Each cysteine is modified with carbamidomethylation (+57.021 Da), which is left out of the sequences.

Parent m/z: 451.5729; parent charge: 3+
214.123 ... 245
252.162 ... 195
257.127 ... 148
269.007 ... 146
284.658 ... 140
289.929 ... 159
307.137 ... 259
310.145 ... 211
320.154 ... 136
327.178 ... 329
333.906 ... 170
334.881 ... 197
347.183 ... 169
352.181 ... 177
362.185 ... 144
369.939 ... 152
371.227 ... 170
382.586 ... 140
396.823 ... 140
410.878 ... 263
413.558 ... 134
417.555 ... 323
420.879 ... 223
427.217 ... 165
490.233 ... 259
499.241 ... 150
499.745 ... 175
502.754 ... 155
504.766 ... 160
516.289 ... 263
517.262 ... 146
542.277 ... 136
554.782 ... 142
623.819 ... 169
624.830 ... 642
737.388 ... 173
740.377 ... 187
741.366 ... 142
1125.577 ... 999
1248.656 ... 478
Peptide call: NLKEQSHGNVAR
Reliability: 70%
Lower-ranked matches: something unlisted (30%)
Identified fragments:
214.123 ... 245 = ?
252.162 ... 195 = ?
257.127 ... 148 = ?
269.007 ... 146 = ?
284.658 ... 140 = ?
289.929 ... 159 = ?
307.137 ... 259 = ?
310.145 ... 211 = ?
320.154 ... 136 = ?
327.178 ... 329 = y6++
333.906 ... 170 = ?
334.881 ... 197 = ?
347.183 ... 169 = ?
352.181 ... 177 = ?
362.185 ... 144 = y7-NH3++
369.939 ... 152 = ?
371.227 ... 170 = int(LKE)
382.586 ... 140 = ?
396.823 ... 140 = ?
410.878 ... 263 = ?
413.558 ... 134 = y11+++
417.555 ... 323 = ?
420.879 ... 223 = ?
427.217 ... 165 = ?
490.233 ... 259 = y9-H2O++
499.241 ... 150 = y9++
499.745 ... 175 = y9++ 13C
502.754 ... 155 = ?
504.766 ... 160 = ?
516.289 ... 263 = y5
517.262 ... 146 = ?
542.277 ... 136 = ?
554.782 ... 142 = y10-NH3++
623.819 ... 169 = ?
624.830 ... 642 = ?
737.388 ... 173 = ?
740.377 ... 187 = y7
741.366 ... 142 = ?
1125.577 ... 999 = y10
1248.656 ... 478 = ?

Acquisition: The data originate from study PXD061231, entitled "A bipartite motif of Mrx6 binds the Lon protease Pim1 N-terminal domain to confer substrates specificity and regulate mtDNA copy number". Species of origin: Saccharomyces cerevisiae. Cleaved with trypsin. Tandem mass spectra were obtained on impact II. Note that fragments of known charge are reported as if singly charged.